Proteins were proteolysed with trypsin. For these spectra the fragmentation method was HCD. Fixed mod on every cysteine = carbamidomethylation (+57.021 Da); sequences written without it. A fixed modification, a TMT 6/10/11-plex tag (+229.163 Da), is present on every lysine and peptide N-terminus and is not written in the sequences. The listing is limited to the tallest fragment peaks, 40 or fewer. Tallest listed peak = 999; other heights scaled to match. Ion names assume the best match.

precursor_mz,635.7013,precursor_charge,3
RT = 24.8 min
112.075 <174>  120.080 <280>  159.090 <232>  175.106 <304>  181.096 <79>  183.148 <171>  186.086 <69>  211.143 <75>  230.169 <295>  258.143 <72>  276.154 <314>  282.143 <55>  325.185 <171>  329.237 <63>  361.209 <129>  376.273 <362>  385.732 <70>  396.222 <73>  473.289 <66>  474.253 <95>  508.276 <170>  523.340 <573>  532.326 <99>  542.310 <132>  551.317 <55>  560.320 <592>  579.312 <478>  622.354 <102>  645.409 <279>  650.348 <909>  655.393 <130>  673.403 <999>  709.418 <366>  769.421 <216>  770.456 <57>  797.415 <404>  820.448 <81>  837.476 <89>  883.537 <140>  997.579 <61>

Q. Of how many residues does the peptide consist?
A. Length: 13 residues.

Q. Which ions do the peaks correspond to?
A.
376.273 → y1
523.340 → y2
709.418 → y3
837.476 → y4
329.237 → b1
473.289 → b3
560.320 → b4
673.403 → b5
770.456 → b6
883.537 → b7
997.579 → b8
820.448 → y4-NH3
542.310 → b4-H2O
655.393 → b5-H2O
532.326 → a4
645.409 → a5
183.148 → int LP-CO
186.086 → int NA
211.143 → int LP
258.143 → int GSL
325.185 → int PIN
396.222 → int PINA
120.080 → imm F
159.090 → imm W
230.169 → tag ion

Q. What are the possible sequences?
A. VSGSLPINAQWFK, 0.99

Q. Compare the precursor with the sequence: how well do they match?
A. Error in ppm: -5.5 (calculated m/z 635.7048).

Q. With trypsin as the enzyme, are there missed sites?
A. There are none.

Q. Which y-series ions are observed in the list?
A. y1, y2, y3 and y4.